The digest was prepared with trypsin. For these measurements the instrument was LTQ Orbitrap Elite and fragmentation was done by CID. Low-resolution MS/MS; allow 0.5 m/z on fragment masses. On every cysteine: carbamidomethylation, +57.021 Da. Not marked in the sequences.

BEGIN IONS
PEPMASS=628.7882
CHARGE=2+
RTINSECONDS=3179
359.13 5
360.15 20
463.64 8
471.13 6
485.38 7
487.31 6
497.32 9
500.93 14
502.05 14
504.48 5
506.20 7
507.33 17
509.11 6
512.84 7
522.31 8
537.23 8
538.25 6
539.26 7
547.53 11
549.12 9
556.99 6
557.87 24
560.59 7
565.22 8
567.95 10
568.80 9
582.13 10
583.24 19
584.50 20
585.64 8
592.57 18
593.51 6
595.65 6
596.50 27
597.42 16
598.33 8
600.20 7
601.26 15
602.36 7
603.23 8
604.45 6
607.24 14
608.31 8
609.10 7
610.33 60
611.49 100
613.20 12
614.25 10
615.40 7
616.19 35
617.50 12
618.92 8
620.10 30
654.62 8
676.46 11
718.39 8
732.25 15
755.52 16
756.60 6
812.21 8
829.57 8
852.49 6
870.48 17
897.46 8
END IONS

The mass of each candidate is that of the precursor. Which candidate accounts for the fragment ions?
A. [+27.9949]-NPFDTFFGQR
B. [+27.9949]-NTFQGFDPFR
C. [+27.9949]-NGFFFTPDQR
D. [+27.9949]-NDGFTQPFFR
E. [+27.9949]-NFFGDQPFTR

A, i.e. [+27.9949]-NPFDTFFGQR. Matching b and y ions: 10 for A, 2 for B, 2 for C, 1 for D and 2 for E.

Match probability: 0.90
Peak annotations: 359.13 = a3, 360.15 = y3, 502.05 = b4, 507.33 = y4, 557.87 = y9²⁺, 603.23 = b5, 620.10 = parent-H2O²⁺, 755.52 = y6, 756.60 = y6 iso1, 852.49 = y7-H2O, 870.48 = y7, 897.46 = b7